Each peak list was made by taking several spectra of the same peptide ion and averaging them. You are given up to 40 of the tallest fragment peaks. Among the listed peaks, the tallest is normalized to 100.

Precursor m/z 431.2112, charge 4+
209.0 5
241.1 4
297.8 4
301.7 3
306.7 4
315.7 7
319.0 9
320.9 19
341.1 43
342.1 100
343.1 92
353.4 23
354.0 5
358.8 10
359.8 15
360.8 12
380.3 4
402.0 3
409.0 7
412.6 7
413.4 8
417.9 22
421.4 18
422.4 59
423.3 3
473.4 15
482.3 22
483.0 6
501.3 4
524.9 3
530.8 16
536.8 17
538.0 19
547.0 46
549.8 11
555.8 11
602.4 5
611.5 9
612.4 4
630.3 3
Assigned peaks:
353.4,y6^2+
417.9,y7^2+ +E
482.3,y8^2+ +E
547.0,y9^2+ +E
611.5,y10^2+ +E
536.8,y13^3+ +KEE
555.8,y14^3+ +G
501.3,b5
630.3,b6 +E
380.3,b7^2+ +E
538.0,b10^2+ or y9-18^2+
Match: GGKEEEEEEGKIYPK
Posterior probability: 0.99
Chemical formula: C74H116N18O29
Matched intensity: 26%
Backbone bonds with an ion: 7 of 14
From protein: Secretogranin-1 (Chgb, O35314)
Order not shown by the fragments: K3-E5, G10-K15

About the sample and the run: The sample was sourced from Rattus norvegicus. Acquired with CID fragmentation. Fragment masses are of low resolution, good to about 0.5 m/z.